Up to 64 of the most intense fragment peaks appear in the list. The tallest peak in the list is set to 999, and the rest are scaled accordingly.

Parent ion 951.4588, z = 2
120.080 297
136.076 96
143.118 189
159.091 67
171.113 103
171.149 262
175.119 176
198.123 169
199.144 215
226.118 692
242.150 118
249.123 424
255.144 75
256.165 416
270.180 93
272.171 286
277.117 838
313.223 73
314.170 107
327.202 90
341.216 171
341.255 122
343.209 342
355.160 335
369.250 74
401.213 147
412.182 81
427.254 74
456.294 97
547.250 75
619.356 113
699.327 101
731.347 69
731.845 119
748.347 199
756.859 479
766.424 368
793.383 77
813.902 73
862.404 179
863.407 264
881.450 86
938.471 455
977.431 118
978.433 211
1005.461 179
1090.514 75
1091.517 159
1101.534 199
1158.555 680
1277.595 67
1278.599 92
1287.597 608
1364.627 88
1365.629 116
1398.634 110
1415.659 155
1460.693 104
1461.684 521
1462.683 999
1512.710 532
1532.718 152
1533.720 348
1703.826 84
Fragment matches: 277.12 b2, 226.12 PQ internal, 1158.56 y10, 1287.60 y11, 1512.71 y13, 756.86 y13++, 938.47 y8, 249.12 a2, 766.42 y6, 343.21 y3, 355.16 PQE internal, 120.08 immonium F, 272.17 y2, 748.35 y13-NH3++, 1101.53 y9, 175.12 y1, 198.12 PQ-CO internal, 1415.66 y12, 619.36 y5, 1398.63 y12-NH3, 699.33 y12-H2O++, 456.29 y4, 136.08 immonium Y, 881.45 y7, 412.18 PQEG internal, 255.14 y2-NH3
Leading candidate: FELPQEGYGDFYIAPR (99%)
Modified residues: none
Bonds covered: 14 of 15
Stretches of unproven order: F1-E2

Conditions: Recorded for this sample: organism: Metallosphaera javensis and Candidatus Micrarchaeota ARM-1; material: whole cells; treatment: co-culture with symbiont ARM-1. The proteins had been digested by trypsin. Spectra were recorded on Orbitrap Exploris 480 using HCD fragmentation.